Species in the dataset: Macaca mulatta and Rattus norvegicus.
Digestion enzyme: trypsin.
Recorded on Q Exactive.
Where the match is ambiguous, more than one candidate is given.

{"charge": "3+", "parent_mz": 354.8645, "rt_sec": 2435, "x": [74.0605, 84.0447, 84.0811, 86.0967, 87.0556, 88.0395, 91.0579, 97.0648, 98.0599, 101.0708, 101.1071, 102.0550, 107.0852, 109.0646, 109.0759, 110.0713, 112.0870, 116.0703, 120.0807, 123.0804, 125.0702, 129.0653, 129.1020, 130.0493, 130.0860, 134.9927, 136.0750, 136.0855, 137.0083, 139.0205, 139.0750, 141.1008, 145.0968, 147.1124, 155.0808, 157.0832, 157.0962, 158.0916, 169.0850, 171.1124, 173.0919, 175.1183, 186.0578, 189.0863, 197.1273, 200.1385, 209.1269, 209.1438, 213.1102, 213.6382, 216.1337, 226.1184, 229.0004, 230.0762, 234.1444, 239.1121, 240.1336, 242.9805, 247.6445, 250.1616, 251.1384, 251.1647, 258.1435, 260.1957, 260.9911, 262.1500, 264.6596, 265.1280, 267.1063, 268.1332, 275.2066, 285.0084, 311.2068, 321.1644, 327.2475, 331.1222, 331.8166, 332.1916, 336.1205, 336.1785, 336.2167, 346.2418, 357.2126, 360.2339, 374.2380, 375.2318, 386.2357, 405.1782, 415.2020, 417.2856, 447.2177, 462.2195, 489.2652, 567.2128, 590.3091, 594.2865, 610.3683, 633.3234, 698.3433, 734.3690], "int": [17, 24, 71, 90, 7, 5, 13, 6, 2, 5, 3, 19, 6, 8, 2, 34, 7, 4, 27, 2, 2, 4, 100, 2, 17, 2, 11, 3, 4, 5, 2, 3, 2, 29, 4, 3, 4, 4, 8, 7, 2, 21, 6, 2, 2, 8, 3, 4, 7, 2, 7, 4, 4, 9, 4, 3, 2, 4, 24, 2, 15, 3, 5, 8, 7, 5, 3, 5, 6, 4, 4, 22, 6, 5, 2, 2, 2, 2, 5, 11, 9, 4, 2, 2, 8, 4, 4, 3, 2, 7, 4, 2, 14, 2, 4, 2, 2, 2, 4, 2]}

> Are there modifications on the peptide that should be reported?
No, nothing to report.

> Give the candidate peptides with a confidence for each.
1. SKIGSTDNIK	very high

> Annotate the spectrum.
y1 2+ 74.06
imm K-NH3 84.08
imm L/I 86.10
imm N 87.06
imm D 88.04
imm K 101.11
y1-H2O 129.10
y1-NH3 130.09
y1 147.11
b2 216.13
IGS-H2O internal 240.13
IGS internal 258.14
y2 260.20
b3-H2O 311.21
TDN internal 331.12
y3-NH3 357.21
y3 374.24
b4 386.24
y4 489.27
y5 590.31
y7 734.37

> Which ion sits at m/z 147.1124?
At m/z 147.1124 the ion is y1, which denotes the last residue (K), charge 1+.

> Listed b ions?
b2 and b4.